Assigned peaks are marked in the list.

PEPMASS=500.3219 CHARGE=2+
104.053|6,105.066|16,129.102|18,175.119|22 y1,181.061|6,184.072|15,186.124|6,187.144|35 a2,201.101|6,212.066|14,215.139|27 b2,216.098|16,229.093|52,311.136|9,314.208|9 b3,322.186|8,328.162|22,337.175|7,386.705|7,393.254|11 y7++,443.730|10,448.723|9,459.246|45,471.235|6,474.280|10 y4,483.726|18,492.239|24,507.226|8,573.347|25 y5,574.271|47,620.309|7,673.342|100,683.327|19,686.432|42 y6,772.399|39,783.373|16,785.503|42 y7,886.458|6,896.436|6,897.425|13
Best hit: TLVLVNGKR
Confidence: 0.99
Modifications: none; Share of listed intensity explained: 28%; Bond coverage: 5 of 8; Measured neutral mass: 998.629 Da; Residues whose order the peaks leave open: T1-L2, N6-K8
Probable co-eluting peptide: NNVVDHFR (2+), giving 229.093 is b2 | 322.186 is y2 | 328.162 is b3 | 459.246 is y3 | 574.271 is y4 | 673.342 is y5 | 886.458 is y7

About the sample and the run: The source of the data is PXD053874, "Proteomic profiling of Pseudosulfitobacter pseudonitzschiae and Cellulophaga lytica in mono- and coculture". The study's record names Cellulophaga lytica and Pseudosulfitobacter pseudonitzschiae. Sample details: material: cells from agar colonies; medium: RMAR agar (1.2% agar). Peptides were generated by digestion with trypsin. Recorded with HCD fragmentation (instrument: Orbitrap Exploris 480).